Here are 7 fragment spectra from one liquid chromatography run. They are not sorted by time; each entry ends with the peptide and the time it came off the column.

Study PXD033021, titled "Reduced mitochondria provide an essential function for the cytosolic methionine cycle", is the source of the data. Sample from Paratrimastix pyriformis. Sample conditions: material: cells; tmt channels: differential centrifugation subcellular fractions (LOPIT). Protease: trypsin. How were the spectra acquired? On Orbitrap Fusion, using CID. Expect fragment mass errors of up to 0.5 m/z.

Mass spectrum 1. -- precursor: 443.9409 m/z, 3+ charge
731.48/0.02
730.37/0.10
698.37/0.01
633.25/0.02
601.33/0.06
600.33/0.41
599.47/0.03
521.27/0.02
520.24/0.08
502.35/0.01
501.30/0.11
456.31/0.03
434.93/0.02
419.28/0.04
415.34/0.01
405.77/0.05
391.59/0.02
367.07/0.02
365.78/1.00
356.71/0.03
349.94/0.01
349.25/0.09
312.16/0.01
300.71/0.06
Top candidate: (tmt)-SALVPITFPR - very strong
Peak annotations:
ion	m/z
y3 +FPR	419.28
y4 +T	520.24
y5 +I	633.25
y6 +P	730.37
y6^2	365.78
b3 +(tmt)-SAL	501.30
b4 +V	600.33
b5^2 +P	349.25
b6^2 +I	405.77
b7^2 +T	456.31
y6-H2O^2	356.71
b3+i	502.35
y4+i	521.27
b4+i	601.33
y6+i	731.48
RT: 114.1 min

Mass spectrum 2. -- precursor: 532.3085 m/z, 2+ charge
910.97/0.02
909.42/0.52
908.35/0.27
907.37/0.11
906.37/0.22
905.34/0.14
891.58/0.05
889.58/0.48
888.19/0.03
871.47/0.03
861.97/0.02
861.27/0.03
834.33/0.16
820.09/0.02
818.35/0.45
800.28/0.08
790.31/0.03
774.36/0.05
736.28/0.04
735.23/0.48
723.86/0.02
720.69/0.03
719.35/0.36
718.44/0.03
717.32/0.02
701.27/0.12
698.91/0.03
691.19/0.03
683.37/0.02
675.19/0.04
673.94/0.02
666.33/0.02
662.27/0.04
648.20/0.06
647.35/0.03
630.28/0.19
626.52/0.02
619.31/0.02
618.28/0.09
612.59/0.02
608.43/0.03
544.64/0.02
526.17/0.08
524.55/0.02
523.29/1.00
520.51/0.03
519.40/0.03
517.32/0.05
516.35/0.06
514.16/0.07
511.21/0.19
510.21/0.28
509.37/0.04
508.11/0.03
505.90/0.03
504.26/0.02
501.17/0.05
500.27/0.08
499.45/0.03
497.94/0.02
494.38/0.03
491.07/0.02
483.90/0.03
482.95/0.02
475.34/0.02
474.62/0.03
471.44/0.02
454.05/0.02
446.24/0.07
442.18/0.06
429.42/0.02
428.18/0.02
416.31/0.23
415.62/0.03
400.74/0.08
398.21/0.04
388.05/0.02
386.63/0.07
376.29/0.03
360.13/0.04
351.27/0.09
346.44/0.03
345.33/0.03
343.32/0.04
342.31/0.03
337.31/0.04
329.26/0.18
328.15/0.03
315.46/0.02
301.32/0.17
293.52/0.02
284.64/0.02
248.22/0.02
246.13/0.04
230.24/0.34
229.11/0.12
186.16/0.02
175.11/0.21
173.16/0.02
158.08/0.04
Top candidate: (tmt)-VADFGVAR - strong
Peak annotations:
ion	m/z
y1 +R	175.11
y2 +A	246.13
y3 +V	345.33
y7	735.23
b1 +(tmt)-V	329.26
b4 +ADF	662.27
b5 +G	719.35
b6 +V	818.35
b7 +A	889.58
y1-NH3	158.08
y2-NH3	229.11
y3-NH3	328.15
y6-NH3	647.35
y7-H2O	717.32
b5-H2O	701.27
b6-H2O	800.28
b7-H2O	871.47
a1	301.32
precursor-H2O^2	523.29
y7+i	736.28
RT: 52.2 min

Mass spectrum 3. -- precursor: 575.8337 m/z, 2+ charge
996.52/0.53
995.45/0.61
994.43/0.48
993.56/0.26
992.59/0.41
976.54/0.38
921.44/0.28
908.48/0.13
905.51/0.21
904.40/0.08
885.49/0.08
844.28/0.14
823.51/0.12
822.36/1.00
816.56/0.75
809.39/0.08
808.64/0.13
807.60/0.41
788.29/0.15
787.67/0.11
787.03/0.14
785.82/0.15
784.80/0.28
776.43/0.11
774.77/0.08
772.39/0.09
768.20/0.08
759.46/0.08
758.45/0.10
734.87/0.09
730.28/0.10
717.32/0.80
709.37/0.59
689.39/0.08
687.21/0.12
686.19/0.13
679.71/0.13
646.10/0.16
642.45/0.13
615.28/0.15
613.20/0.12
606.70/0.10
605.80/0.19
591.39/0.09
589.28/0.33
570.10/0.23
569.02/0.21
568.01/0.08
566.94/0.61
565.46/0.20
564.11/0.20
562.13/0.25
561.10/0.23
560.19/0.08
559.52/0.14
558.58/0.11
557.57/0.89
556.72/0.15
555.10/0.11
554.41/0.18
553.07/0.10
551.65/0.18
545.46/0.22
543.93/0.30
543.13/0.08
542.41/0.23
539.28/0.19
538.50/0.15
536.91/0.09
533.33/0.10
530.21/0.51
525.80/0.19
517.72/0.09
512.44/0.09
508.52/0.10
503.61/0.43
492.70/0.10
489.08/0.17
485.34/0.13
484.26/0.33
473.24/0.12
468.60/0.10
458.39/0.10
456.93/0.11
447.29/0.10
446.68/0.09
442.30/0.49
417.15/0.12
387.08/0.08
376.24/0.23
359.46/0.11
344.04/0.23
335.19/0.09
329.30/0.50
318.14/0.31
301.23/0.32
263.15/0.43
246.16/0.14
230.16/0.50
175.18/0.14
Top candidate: (tmt)-VLFQVC(cam)R - very strong
Peak annotations:
ion	m/z
y1 +R	175.18
y2 +C(cam)	335.19
y4 +QV	562.13
y5 +F	709.37
y6 +L	822.36
b1 +(tmt)-V	329.30
b2 +L	442.30
b3 +F	589.28
b4 +Q	717.32
b5 +V	816.56
b6 +C(cam)	976.54
a1	301.23
a4	689.39
precursor-H2O^2	566.94
y6+i	823.51
RT: 90.6 min

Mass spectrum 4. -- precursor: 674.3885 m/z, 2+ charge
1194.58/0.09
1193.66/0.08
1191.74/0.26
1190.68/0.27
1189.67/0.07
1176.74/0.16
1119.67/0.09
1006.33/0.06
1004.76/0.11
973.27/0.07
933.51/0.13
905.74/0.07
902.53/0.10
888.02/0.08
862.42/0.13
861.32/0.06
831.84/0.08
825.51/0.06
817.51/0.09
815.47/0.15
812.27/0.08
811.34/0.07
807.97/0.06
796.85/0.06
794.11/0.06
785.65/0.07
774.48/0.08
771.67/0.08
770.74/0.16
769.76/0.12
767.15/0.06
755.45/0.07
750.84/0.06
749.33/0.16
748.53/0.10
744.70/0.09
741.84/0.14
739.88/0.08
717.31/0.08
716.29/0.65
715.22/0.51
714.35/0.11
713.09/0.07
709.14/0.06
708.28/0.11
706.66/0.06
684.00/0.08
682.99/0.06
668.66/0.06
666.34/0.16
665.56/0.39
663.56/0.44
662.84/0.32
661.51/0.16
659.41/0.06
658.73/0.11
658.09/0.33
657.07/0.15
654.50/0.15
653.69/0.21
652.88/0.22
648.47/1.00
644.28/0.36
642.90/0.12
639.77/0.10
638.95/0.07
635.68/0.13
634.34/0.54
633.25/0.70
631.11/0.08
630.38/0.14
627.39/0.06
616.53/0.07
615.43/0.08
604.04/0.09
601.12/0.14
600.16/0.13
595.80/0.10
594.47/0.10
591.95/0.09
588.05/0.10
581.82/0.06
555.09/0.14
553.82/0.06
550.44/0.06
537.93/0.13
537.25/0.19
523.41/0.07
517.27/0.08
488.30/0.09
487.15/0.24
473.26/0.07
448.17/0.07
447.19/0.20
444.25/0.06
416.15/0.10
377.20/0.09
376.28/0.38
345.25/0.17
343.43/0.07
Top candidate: (tmt)-DAAIDWAK(tmt) - very strong
Peak annotations:
ion	m/z
y1 +K(tmt)	376.28
y2 +A	447.19
y3 +W	633.25
y5 +ID	861.32
b1 +(tmt)-D	345.25
b2 +A	416.15
b3 +A	487.15
b4 +I	600.16
b5 +D	715.22
precursor-H2O^2	665.56
y1+i	377.20
y2+i	448.17
b3+i	488.30
RT: 91.2 min

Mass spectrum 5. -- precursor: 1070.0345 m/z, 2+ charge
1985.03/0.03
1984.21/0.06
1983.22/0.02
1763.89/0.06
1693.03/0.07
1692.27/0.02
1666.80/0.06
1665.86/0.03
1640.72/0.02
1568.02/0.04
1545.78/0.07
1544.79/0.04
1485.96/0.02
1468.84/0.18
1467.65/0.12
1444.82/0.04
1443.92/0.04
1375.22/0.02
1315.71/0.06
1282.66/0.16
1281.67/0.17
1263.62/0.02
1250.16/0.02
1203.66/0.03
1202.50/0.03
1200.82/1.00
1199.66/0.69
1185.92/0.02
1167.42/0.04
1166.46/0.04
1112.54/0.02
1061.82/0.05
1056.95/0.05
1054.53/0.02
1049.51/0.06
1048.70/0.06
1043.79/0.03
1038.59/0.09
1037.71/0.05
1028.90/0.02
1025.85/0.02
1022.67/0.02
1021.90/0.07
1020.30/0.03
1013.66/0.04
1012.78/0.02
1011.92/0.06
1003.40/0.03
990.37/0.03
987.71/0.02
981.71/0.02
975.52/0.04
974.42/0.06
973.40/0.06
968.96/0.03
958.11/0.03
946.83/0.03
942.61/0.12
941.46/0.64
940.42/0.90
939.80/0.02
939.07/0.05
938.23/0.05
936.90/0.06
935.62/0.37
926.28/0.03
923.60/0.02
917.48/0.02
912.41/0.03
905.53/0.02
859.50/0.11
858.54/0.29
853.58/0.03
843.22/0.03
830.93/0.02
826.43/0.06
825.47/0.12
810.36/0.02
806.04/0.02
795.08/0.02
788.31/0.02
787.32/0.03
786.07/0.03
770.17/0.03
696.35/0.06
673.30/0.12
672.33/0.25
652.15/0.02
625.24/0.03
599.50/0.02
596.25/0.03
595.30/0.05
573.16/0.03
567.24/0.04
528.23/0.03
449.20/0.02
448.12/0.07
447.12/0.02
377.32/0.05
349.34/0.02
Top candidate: (tmt)-FAFTEDPEDADVVWLR - very strong
Peak annotations:
ion	m/z
y5	672.33
y7 +AD	858.54
y8 +D	973.40
y10 +PE	1199.66
y13 +TED	1544.79
b1 +(tmt)-F	377.32
b2 +A	448.12
b3 +F	595.30
b4 +T	696.35
b5 +E	825.47
b6 +D	940.42
b8 +PE	1166.46
b9 +D	1281.67
b11 +AD	1467.65
b13 +VV	1665.86
b9-H2O	1263.62
a1	349.34
a3	567.24
a6	912.41
b2+i	449.20
y5+i	673.30
b5+i	826.43
y7+i	859.50
b6+i	941.46
b8+i	1167.42
b9+i	1282.66
RT: 147.7 min

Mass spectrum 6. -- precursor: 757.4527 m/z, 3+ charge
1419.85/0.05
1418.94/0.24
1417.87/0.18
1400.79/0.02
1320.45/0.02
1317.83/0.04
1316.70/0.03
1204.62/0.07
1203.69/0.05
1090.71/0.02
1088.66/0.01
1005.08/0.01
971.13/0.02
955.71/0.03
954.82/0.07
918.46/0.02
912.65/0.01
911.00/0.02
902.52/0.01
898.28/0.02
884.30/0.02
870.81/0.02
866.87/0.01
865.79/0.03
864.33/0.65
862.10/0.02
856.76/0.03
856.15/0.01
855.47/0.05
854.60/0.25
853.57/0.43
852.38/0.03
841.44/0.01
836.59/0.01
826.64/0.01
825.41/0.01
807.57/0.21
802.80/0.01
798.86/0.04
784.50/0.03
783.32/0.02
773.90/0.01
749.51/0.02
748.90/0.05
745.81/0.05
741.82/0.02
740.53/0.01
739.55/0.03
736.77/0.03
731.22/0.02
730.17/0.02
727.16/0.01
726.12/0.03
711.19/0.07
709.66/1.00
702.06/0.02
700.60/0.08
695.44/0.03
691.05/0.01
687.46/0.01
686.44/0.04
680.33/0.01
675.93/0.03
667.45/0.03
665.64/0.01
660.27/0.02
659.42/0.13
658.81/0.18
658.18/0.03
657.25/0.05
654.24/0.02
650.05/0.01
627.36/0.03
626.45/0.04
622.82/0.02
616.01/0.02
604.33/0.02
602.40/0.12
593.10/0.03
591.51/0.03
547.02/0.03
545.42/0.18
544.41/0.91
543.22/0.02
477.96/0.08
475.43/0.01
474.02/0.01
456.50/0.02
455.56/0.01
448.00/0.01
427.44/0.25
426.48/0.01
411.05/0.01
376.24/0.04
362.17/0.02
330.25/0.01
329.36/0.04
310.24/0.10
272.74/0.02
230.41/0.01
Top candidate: (tmt)-ILGLFEDADLTPVLPAK(tmt) - very strong
Peak annotations:
ion	m/z
y1 +K(tmt)	376.24
y3 +PA	544.41
y4^2 +L	329.36
y6 +PV	853.57
y6^2	427.44
y7^2 +T	477.96
b4	626.45
b9	1203.69
b9^2	602.40
b10 +L	1316.70
b10^2	658.81
b11 +T	1417.87
b11^2	709.66
b13^2 +PV	807.57
b14^2 +L	864.33
y5-NH3	739.55
y11-H2O^2	675.93
b11-H2O^2	700.60
y3+i	545.42
y5-NH3+i	740.53
y6+i	854.60
RT: 169.3 min

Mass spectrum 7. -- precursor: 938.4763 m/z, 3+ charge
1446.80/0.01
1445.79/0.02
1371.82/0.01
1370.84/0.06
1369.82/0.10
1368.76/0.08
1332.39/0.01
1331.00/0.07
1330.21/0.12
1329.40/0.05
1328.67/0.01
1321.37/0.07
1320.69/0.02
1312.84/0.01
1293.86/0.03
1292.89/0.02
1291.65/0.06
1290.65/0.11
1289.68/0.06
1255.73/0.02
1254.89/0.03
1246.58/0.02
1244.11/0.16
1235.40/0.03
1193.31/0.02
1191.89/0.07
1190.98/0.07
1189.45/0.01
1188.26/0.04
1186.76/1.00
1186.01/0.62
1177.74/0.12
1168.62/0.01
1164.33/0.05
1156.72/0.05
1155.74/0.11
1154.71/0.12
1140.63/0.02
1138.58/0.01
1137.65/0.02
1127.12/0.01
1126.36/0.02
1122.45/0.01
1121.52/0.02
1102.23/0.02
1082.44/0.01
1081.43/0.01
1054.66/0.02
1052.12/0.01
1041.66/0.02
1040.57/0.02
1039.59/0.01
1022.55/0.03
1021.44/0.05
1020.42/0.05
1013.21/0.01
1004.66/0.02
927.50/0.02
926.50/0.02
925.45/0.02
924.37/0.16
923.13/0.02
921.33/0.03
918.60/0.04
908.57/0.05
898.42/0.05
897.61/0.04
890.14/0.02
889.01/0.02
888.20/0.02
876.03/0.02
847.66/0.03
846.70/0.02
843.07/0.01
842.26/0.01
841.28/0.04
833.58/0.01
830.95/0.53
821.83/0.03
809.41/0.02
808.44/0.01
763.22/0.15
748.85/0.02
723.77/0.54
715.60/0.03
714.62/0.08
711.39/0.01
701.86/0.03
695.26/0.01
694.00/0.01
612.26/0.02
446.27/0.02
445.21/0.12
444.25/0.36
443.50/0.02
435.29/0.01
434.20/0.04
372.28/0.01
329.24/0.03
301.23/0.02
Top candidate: (tmt)-VDPATQVVDVDRPATPC(cam)TVEQMR - very strong
Peak annotations:
ion	m/z
y3 +QMR	434.20
y8	1020.42
y11 +PAT	1289.68
y12 +R	1445.79
y12^2	723.77
y15^2 +DVD	888.20
y21^2	1186.01
b1 +(tmt)-V	329.24
b2 +D	444.25
b4 +PA	612.26
b9	1154.71
b11 +VD	1368.76
b12^2 +R	763.22
b15^2 +PAT	897.61
b21^2	1254.89
y3+i	435.29
b2+i	445.21
b9+i	1155.74
y12+i	1446.80
RT: 93.9 min